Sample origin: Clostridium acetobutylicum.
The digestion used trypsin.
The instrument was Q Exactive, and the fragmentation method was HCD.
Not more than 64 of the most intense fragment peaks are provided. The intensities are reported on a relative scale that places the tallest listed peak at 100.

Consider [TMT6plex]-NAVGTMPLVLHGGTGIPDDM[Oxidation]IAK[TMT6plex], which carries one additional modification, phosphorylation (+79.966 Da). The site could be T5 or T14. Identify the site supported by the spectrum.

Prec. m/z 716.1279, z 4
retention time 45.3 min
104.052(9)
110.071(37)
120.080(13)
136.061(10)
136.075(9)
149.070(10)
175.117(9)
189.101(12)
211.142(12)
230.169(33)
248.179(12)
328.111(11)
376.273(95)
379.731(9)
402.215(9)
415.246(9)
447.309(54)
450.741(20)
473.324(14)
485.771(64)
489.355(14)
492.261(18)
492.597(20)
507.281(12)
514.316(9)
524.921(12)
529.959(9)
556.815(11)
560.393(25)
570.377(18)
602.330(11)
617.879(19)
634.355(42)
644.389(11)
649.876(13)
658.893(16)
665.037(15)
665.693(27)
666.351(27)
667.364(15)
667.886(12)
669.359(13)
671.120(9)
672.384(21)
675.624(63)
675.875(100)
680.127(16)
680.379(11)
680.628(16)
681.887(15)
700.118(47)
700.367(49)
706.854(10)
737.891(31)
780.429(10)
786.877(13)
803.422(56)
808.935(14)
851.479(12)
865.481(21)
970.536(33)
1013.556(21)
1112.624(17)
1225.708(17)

Ion evidence (b5 at 672.384, b6 at 803.422 and b8 at 1013.556) fits T14, not T5. The site is T14, that is, [TMT6plex]-NAVGTMPLVLHGGT[Phospho]GIPDDM[Oxidation]IAK[TMT6plex].

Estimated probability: 90%
Fragment annotation: 104.052 imm. M, 110.071 imm. H, 230.169 cleaved tag, 328.111 int. PDD, 376.273 y1, 415.246 b2, 447.309 y2, 514.316 b3, 560.393 y3, 644.389 a5, 672.384 b5, 681.887 b11++, 700.118 p-CH4SO++++, 700.367 p-CH4SO++++ isotope, 780.429 b14-H3PO4++, 803.422 b6, 808.935 b15-H3PO4++, 865.481 b16-H3PO4++, 970.536 y7-CH4SO, 1013.556 b8, 1112.624 b9, 1225.708 b10